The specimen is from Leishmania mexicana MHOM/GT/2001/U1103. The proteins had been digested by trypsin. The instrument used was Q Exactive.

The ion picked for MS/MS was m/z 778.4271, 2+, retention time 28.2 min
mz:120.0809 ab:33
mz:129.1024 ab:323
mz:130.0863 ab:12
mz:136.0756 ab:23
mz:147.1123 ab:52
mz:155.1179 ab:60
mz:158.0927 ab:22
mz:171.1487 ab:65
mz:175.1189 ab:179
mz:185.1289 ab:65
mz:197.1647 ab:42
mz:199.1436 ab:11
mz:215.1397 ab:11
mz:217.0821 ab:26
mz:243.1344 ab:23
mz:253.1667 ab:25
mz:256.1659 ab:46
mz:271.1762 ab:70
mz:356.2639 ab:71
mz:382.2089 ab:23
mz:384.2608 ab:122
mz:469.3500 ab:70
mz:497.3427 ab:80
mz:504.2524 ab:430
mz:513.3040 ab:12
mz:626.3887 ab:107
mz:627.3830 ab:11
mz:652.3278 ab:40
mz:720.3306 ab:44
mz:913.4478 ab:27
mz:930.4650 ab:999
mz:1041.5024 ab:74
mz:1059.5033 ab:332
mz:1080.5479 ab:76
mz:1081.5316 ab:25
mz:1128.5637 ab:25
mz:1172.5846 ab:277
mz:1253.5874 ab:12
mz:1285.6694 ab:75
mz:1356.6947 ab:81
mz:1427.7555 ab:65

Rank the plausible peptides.
KAALLEPITDGANSR - 0.99

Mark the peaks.
158.09 [y1-NH3] | 175.12 [y1] | 185.13 [internal-AL] | 215.14 [internal-IT] | 217.08 [internal-TD] | 243.13 [internal-LE] | 253.17 [b3-H2O] | 256.17 [internal-AAL] | 271.18 [b3] | 356.26 [a4] | 384.26 [b4] | 469.35 [a5] | 497.34 [b5] | 504.25 [y5] | 626.39 [b6] | 720.33 [y7] | 913.45 [y9-NH3] | 930.47 [y9] | 1041.50 [y10-H2O] | 1059.50 [y10] | 1172.58 [y11] | 1285.67 [y12] | 1356.69 [y13] | 1427.76 [y14]